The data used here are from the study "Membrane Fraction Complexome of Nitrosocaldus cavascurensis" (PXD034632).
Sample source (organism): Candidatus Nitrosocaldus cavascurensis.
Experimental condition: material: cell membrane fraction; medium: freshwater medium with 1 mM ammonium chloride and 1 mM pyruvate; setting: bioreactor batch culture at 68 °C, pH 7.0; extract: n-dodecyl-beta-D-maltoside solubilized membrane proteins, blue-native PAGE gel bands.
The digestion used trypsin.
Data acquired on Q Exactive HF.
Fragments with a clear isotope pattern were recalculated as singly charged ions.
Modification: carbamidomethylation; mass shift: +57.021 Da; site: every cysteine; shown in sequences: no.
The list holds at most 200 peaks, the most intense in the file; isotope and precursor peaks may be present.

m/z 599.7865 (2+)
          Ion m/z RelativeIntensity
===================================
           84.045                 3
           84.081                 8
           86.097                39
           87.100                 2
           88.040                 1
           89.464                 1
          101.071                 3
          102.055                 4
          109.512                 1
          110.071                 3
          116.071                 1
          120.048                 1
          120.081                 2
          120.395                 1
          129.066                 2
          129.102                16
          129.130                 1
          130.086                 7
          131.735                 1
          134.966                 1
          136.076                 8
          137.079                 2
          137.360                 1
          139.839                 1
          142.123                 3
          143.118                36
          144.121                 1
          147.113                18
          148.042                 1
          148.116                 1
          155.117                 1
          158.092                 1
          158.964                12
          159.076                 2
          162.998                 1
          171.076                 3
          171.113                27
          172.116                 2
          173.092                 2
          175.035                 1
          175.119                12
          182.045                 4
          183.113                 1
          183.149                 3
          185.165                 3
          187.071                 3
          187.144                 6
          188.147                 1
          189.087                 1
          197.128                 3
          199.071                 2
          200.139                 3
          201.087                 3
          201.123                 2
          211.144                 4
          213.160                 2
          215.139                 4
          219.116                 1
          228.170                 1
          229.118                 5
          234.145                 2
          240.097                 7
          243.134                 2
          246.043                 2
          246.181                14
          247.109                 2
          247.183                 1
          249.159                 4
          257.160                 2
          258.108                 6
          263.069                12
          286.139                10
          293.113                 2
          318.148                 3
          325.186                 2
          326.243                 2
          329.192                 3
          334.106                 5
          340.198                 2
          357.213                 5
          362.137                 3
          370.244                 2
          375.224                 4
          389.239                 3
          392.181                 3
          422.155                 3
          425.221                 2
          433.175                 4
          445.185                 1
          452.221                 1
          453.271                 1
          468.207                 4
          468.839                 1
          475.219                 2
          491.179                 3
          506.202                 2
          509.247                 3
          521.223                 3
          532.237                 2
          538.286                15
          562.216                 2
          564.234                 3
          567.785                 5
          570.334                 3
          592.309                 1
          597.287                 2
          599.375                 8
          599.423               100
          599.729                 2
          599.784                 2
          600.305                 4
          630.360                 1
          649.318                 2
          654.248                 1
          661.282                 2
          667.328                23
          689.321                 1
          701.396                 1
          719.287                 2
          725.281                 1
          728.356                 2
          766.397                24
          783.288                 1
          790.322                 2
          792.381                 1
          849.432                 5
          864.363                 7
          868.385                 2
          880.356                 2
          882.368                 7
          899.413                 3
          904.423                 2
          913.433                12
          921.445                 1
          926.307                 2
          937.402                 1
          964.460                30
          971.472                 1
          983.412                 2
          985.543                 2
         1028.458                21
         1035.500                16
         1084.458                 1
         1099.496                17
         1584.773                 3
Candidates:
* VADM(ox)VEYEVK | 0.99
Modified residues: oxidation on M4; Chemical formula: C52H83N11O19S; Matched intensity: 52%; From protein: Putative Cation diffusion facilitator family transporter (NCAV_1598, A0A2K5ASY9); Neutral mass: 1197.558 Da; Stretches of unproven order: none
Fragment matches: 84.05: immonium E-H2O; 84.08: immonium K-NH3; 88.04: immonium D; 102.06: immonium E; 129.10: y1-H2O; 130.09: y1-NH3; 136.08: immonium Y; 137.08: immonium Y+i; 143.12: a2; 144.12: a2+i; 147.11: y1; 148.12: y1+i; 159.08: internal AD-CO; 171.11: b2; 172.12: b2+i; 187.07: internal AD; 201.12: internal VE-CO; 219.12: internal M(ox)V-CO; 228.17: y2-H2O; 229.12: internal VE; 246.18: y2; 247.11: internal M(ox)V; 247.18: y2+i; 263.07: internal DM(ox); 286.14: b3; 293.11: internal EY; 334.11: internal ADM(ox); 357.21: y3-H2O; 362.14: internal DM(ox)V; 375.22: y3; 392.18: internal VEY; 422.16: internal EYE; 433.18: b4; 491.18: internal DM(ox)VE; 521.22: internal VEYE; 532.24: b5; 538.29: y4; 567.79: p-CH4SO^2; 597.29: b6-CH4SO; 599.78: p^2; 649.32: y5-H2O; 661.28: b6; 667.33: y5; 766.40: y6; 849.43: y7-CH4SO; 913.43: y7; 964.46: y8-CH4SO; 1028.46: y8; 1035.50: y9-CH4SO; 1099.50: y9